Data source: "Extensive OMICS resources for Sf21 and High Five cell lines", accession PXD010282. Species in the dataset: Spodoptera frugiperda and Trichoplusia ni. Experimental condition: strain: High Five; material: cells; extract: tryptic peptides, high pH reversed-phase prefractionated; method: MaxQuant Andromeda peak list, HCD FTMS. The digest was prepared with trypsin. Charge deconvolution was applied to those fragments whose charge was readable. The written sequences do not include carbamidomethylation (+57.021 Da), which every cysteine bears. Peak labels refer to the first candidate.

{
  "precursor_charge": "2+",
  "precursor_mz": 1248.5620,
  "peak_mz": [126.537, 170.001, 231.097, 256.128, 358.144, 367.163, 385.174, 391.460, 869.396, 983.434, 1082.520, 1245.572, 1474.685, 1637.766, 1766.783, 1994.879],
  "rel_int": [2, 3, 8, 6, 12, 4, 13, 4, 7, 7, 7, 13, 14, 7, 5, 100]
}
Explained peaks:
  1994.88 y16
  1474.69 y12
  385.17 b4-H2O
  1245.57 y10
  358.14 internal-PME
  231.10 internal-TE
  983.43 y8
  1082.52 y9
  1637.77 y13
  869.40 y7
  256.13 b3-H2O
  1766.78 y14
Proposed peptide: ATTEVPMEYTQYVNSMQQYGR (prob. 0.90)
Mods: none
Precursor mass error: -0.1 ppm
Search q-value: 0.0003
Source protein: Protein transport protein Sec24C isoform X1 (LOC113498362, A0A7E5W0N1)
Neutral mass: 2495.109 Da
Residues whose order the peaks leave open: A1-V5, P6-M7, T10-Q11, S15-R21